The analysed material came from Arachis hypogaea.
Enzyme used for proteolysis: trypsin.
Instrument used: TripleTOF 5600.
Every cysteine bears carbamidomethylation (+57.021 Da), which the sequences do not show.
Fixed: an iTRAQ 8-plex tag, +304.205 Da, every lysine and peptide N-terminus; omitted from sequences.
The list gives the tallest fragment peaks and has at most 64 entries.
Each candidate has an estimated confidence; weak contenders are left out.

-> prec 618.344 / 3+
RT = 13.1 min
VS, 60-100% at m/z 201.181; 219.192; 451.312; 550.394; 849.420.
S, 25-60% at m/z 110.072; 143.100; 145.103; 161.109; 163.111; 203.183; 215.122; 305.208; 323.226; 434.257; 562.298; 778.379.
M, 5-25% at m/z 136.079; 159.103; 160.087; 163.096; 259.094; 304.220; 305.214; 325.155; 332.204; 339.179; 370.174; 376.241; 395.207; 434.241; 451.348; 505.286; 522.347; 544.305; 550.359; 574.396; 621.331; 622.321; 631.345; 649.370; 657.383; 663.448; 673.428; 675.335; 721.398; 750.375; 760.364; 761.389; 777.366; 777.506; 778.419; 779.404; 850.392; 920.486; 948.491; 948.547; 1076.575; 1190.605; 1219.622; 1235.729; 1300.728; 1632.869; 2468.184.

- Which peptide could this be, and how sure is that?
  {"EQSEAVQNIVK": "99%"}

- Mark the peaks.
  305.21 tag ion
434.26 b1
451.31 y1
544.31 b2-H2O
550.39 y2
631.35 b3-H2O
760.36 b4-H2O
777.51 y4
778.38 b4
849.42 b5
948.49 b6
1190.61 b8

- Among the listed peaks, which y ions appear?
  y1, y2 and y4.